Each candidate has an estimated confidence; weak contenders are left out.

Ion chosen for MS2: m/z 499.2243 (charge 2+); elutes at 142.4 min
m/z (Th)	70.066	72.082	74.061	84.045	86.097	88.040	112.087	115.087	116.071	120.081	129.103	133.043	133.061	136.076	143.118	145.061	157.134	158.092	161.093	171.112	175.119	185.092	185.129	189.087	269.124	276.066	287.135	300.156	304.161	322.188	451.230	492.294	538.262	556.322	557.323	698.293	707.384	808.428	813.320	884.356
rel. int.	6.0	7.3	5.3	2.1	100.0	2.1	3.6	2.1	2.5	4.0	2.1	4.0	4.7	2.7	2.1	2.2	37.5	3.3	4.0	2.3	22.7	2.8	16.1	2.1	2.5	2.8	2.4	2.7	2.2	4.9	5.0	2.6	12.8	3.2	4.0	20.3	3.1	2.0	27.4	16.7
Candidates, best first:
  LADC[Carbamidomethyl]SFER (99%)
Mods: carbamidomethylation on C4
Formula: C41H64N12O15S
Error: +0.6 ppm
Explained intensity: 80%
Bonds covered: 7 of 7
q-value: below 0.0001
Neutral mass: 996.434 Da
Order not shown by the fragments: none
What each peak is: 175.119: y1 | 304.161: y2 | 451.230: y3 | 538.262: y4 | 698.293: y5 | 813.320: y6 | 884.356: y7 | 185.129: b2 | 300.156: b3 | 158.092: y1-NH3 | 287.135: y2-NH3 | 157.134: a2 | 276.066: DC[Carbamidomethyl] internal | 84.045: immonium E-H2O | 86.097: immonium L/I | 88.040: immonium D | 112.087: immonium R-NH3 | 120.081: immonium F | 133.043: immonium C(cam)

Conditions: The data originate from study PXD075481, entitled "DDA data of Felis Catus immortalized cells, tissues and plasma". Organism(s): Felis catus. Experimental condition: material: brain tissue; health: healthy. Proteins were cut into peptides with trypsin. The measurements used Q Exactive HF as the mass spectrometer and HCD for fragmentation.